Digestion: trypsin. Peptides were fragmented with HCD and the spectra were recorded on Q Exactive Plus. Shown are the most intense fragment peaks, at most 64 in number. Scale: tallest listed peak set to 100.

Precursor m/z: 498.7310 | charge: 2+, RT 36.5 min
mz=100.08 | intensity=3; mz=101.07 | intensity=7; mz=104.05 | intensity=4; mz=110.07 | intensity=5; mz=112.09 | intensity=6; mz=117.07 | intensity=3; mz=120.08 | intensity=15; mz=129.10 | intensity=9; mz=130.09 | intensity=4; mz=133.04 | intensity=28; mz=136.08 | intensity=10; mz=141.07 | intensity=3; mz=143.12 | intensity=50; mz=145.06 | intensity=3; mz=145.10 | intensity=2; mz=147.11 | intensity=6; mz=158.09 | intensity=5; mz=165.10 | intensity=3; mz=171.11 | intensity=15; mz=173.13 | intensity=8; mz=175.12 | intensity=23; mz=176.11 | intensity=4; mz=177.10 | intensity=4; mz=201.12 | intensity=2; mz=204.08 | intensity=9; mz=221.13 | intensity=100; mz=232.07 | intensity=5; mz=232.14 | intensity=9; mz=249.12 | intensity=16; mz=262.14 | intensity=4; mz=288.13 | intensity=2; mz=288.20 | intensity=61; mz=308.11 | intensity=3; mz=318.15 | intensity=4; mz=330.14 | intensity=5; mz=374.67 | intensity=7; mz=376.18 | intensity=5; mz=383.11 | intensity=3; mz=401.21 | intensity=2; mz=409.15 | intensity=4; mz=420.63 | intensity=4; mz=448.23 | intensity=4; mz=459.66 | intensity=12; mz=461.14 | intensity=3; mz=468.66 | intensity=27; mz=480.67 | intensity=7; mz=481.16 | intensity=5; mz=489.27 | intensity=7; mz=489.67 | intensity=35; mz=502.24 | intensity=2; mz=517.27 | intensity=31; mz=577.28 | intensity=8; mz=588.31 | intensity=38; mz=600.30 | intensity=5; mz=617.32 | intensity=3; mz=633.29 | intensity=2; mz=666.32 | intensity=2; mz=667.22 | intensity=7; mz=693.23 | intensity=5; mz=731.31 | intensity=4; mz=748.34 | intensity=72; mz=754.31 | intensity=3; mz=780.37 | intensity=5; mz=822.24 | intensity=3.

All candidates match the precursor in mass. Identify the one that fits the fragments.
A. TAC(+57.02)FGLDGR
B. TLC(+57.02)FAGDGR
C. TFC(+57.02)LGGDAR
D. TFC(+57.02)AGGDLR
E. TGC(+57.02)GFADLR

Selected: D, TFC(+57.02)AGGDLR. Ion matches (b and y): 3 for A, 2 for B, 6 for C, 8 for D and 2 for E.

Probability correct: 99%
What each peak is: 112.09 = immonium R-NH3; 120.08 = immonium F; 133.04 = immonium C(cam); 158.09 = y1-NH3; 175.12 = y1; 204.08 = C(+57.02)A-CO internal; 221.13 = a2; 232.07 = C(+57.02)A internal; 249.12 = b2; 288.20 = y2; 308.11 = FC(+57.02) internal; 374.67 = y7²⁺; 409.15 = b3; 517.27 = y5; 588.31 = y6; 731.31 = y7-NH3; 748.34 = y7
Probably co-isolated: GSALHAENVQLNDK/3 at m/z 499.25, with 145.06 = b2; 147.11 = y1; 262.14 = y2; 376.18 = y3; 489.27 = y4; 617.32 = y5; 666.32 = b7; 780.37 = b8